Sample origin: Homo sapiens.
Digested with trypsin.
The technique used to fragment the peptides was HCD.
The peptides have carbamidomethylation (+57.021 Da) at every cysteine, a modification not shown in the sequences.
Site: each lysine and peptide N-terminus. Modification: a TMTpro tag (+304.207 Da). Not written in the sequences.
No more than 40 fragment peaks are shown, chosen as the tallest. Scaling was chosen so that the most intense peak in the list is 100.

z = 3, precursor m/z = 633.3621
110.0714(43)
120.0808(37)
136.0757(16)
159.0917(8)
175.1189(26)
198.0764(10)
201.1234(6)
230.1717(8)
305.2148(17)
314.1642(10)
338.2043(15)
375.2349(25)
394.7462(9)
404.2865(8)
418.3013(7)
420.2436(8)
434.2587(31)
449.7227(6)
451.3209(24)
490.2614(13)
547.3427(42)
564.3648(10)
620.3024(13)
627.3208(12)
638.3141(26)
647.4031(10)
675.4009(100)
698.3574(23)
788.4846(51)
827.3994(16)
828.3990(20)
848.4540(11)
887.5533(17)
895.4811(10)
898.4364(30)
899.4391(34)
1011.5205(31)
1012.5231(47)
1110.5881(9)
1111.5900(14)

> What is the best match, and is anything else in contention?
ELQLVLAEAHDSLR, 99%

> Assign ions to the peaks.
675.4009 b3
788.4846 b4
110.0714 H immonium
547.3427 b2
899.4391 y8 M+1
434.2587 b1
1011.5205 y9
898.4364 y8
175.1189 y1
375.2349 y3
698.3574 y6
305.2148 cleaved tag
887.5533 b5
827.3994 y7
490.2614 y4
627.3208 y5
647.4031 a3
314.1642 y5²⁺
1110.5881 y10
201.1234 int SL
449.7227 y8²⁺

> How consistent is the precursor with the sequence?
Error in ppm: +2.7 (calculated m/z 633.3604).

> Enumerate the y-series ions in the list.
y1, y3, y4, y5, y6, y7, y8, y9 and y10.

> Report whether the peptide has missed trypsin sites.
No, none.